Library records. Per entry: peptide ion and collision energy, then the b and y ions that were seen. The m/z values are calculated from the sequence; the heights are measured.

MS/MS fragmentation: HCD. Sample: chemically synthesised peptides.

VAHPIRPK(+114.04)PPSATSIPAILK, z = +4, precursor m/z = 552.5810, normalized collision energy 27
147.113 , 4 [y1]
171.113 , 2 [b2]
260.197 , 3 [y2]
271.189 , 26 [y5++]
308.172 , 19 [b3]
327.731 , 2 [y6++]
370.889 , 2 [b9+++]
373.281 , 1 [y3]
421.771 , 2 [y8++]
444.318 , 2 [y4]
455.930 , 3 [b12+++]
489.612 , 5 [b13+++]
518.309 , 2 [b5]
518.623 , 3 [b14+++]
541.371 , 100 [y5]
556.318 , 1 [b15+++]
647.873 , 7 [b11++]
654.455 , 9 [y6]
683.391 , 19 [b12++]
733.915 , 8 [b13++]
741.487 , 20 [y7]
777.431 , 31 [b14++]
833.973 , 4 [b15++]
842.535 , 6 [y8]
913.572 , 1 [y9]
1013.600 , 1 [b8]

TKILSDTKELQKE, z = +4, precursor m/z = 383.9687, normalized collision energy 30
148.060 , 50 [y1]
230.150 , 60 [b2]
276.155 , 64 [y2]
343.234 , 20 [b3]
380.216 , 8 [b7++]
387.721 , 10 [y6++]
438.245 , 85 [y7++]
495.759 , 10 [y8++]
517.298 , 27 [y4]
539.275 , 45 [y9++]
595.817 , 100 [y10++]
646.341 , 56 [y5]
774.436 , 11 [y6]
875.483 , 8 [y7]
1077.542 , 14 [y9]

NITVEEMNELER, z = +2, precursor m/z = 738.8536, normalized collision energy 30
175.119 , 9 [y1]
228.134 , 34 [b2]
304.162 , 5 [y2]
329.182 , 14 [b3]
417.246 , 5 [y3]
428.250 , 1 [b4]
546.288 , 4 [y4]
660.331 , 12 [y5]
791.372 , 22 [y6]
920.414 , 31 [y7]
1049.457 , 81 [y8]
1148.525 , 41 [y9]
1249.573 , 100 [y10]

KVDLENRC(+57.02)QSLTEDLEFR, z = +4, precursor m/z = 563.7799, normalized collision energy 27
175.119 , 11 [y1]
226.119 , 2 [y3++]
228.171 , 3 [b2]
282.661 , 12 [y4++]
293.166 , 2 [b5++]
322.187 , 61 [y2]
343.198 , 6 [b3]
381.857 , 2 [b9+++]
404.695 , 2 [y6++]
410.868 , 21 [b10+++]
428.238 , 3 [b7++]
451.230 , 93 [y3]
455.219 , 13 [y7++]
456.282 , 4 [b4]
482.245 , 28 [b12+++]
508.253 , 4 [b8++]
555.277 , 22 [y9++]
564.314 , 97 [y4]
572.282 , 32 [b9++]
585.324 , 4 [b5]
615.798 , 100 [b10++]
672.340 , 80 [b11++]
679.341 , 83 [y5]
722.864 , 41 [b12++]
787.386 , 16 [b13++]
808.384 , 41 [y6]
844.899 , 59 [b14++]
901.441 , 4 [b15++]
909.431 , 29 [y7]

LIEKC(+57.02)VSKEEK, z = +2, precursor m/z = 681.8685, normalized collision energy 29
147.113 , 5 [y1]
227.175 , 16 [b2]
276.155 , 100 [y2]
356.218 , 2 [b3]
504.263 , 9 [y8++]
568.784 , 7 [y9++]
625.326 , 9 [y10++]
1007.519 , 16 [y8]
1087.582 , 20 [b9]
1136.562 , 28 [y9]
1249.646 , 1 [y10]

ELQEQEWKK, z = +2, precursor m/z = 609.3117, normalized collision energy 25
147.113 , 52 [y1]
243.134 , 29 [b2]
275.208 , 33 [y2]
371.193 , 19 [b3]
424.219 , 4 [y6++]
461.287 , 37 [y3]
488.248 , 100 [y7++]
500.235 , 10 [b4]
544.790 , 61 [y8++]
590.330 , 31 [y4]
628.294 , 8 [b5]
718.388 , 42 [y5]
757.336 , 16 [b6]
847.431 , 84 [y6]
943.416 , 12 [b7]
975.489 , 75 [y7]
1071.510 , 9 [b8]

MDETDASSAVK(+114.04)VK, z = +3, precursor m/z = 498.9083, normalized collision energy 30
147.113 , 17 [y1]
246.181 , 24 [y2]
247.075 , 22 [b2]
294.197 , 9 [y4++]
329.716 , 6 [y5++]
373.232 , 4 [y6++]
376.117 , 12 [b3]
477.165 , 7 [b4]
488.319 , 100 [y3]
560.304 , 15 [y10++]
587.388 , 88 [y4]
592.192 , 35 [b5]
658.425 , 55 [y5]
663.229 , 19 [b6]
682.339 , 2 [y12++]
745.457 , 55 [y6]
750.261 , 4 [b7]
832.489 , 28 [y7]
837.293 , 3 [b8]
903.526 , 9 [y8]
908.330 , 3 [b9]
1018.553 , 9 [y9]
1119.600 , 2 [y10]

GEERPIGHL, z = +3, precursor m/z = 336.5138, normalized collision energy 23
132.102 , 3 [y1]
187.071 , 13 [b2]
236.611 , 2 [b4++]
268.663 , 7 [y5++]
269.161 , 6 [y2]
326.182 , 13 [y3]
346.714 , 11 [y6++]
411.235 , 100 [y7++]
439.266 , 4 [y4]
472.215 , 2 [b4]
475.756 , 8 [y8++]
536.319 , 7 [y5]
682.352 , 1 [b6]

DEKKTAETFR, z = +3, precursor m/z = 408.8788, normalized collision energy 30
175.119 , 8 [y1]
212.121 , 3 [y3++]
245.077 , 5 [b2]
301.661 , 3 [b5++]
322.187 , 12 [y2]
337.179 , 6 [b6++]
423.235 , 37 [y3]
426.732 , 8 [y7++]
490.780 , 20 [y8++]
552.278 , 29 [y4]
602.314 , 68 [b5]
623.315 , 22 [y5]
673.352 , 100 [b6]
724.362 , 18 [y6]
852.457 , 6 [y7]

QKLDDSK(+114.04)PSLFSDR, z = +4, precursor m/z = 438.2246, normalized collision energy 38
175.119 , 74 [y1]
243.140 , 4 [b4++]
257.161 , 3 [b2]
262.627 , 5 [y4++]
290.146 , 13 [y2]
370.245 , 6 [b3]
377.178 , 100 [y3]
411.211 , 3 [y7++]
485.272 , 2 [b4]
524.246 , 82 [y4]
600.299 , 3 [b5]
633.310 , 2 [y10++]
637.330 , 14 [y5]
687.331 , 13 [b6]
724.362 , 20 [y6]
788.386 , 5 [b13++]
821.415 , 16 [y7]

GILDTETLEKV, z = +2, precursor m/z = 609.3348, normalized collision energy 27
118.086 , 4 [y1]
171.113 , 45 [b2]
246.181 , 22 [y2]
284.197 , 15 [b3]
375.224 , 9 [y3]
399.224 , 6 [b4]
488.308 , 10 [y4]
500.271 , 3 [b5]
524.282 , 17 [y9++]
550.795 , 2 [b10++]
589.356 , 15 [y5]
629.314 , 4 [b6]
718.398 , 15 [y6]
730.362 , 3 [b7]
819.446 , 41 [y7]
934.473 , 94 [y8]
1047.557 , 100 [y9]

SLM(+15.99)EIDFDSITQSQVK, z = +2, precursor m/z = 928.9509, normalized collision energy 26
147.113 , 6 [y1]
201.123 , 3 [b2]
246.181 , 6 [y2]
348.159 , 17 [b3]
374.240 , 5 [y3]
461.272 , 23 [y4]
477.201 , 50 [b4]
589.330 , 12 [y5]
590.285 , 22 [b5]
690.378 , 40 [y6]
705.312 , 12 [b6]
803.462 , 10 [y7]
828.893 , 21 [y14++]
852.381 , 9 [b7]
890.494 , 29 [y8]
967.408 , 8 [b8]
1005.521 , 45 [y9]
1054.440 , 4 [b9]
1152.589 , 35 [y10]
1167.524 , 1 [b10]
1267.616 , 100 [y11]
1380.701 , 24 [y12]
1509.743 , 15 [y13]